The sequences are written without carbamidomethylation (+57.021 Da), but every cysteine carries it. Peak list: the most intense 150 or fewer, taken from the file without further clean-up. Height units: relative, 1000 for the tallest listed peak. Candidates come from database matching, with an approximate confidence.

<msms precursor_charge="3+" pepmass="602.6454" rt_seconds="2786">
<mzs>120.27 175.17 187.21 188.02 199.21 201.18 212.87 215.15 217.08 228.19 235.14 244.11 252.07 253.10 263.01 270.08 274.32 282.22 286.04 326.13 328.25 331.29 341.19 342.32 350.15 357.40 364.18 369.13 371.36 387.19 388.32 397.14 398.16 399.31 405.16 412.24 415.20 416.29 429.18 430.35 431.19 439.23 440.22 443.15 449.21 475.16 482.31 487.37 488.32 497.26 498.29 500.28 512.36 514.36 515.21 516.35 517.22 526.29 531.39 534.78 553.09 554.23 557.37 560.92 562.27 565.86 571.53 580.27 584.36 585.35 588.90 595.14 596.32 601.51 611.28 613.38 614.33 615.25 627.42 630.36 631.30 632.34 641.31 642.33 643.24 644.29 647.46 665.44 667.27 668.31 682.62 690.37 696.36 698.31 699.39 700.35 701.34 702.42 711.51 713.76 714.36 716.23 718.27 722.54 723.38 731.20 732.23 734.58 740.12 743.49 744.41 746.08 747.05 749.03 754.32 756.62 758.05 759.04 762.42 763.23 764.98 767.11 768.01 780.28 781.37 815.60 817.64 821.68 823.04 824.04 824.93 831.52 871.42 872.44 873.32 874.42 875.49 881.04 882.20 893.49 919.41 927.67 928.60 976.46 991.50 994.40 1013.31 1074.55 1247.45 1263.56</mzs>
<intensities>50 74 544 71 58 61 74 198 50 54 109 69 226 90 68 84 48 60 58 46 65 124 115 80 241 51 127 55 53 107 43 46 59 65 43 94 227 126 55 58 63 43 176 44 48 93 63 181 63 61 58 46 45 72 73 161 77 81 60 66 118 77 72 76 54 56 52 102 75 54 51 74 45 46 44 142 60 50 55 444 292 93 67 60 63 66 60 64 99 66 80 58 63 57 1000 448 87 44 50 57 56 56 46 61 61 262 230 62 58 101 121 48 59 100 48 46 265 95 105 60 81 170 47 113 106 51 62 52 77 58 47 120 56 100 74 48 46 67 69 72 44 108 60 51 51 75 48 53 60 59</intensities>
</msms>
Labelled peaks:
a2 187.21
b2 215.15
b3 328.25
y3 331.29
y7(2+) 350.15
y4-H2O 412.24
b4 415.20
y4 430.35
b8(2+) 440.22
y5 487.37
y5 isotope 488.32
y6-H2O 584.36
b6-H2O 613.38
b6-H2O isotope 614.33
y13(2+) 696.36
y7 699.39
y7 isotope 700.35
b7-H2O 714.36
b15-H2O(2+) 764.98
b9 994.40
y10 1074.55
Candidate: TILSSETM(+15.99)DIPDGVAIK - 99%
Modifications: oxidation on M8
Formula: C77H132N18O29S
Calculated mass: 1804.9128 Da
Error: +0.9 ppm
Bonds covered: 10 of 16
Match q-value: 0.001
Observed mass: 1804.914 Da

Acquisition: In terms of species, the sample is from Arabidopsis thaliana. The sample: treatment: CLE45 peptide; material: roots; dose: 20 nM; time: 3 h treatment; extract: anti-GFP immunoprecipitate, gel lane 15-250 kDa. The proteins were cleaved with trypsin. Data acquired on Orbitrap Fusion. The fragment scans are low resolution (about ±0.5 m/z).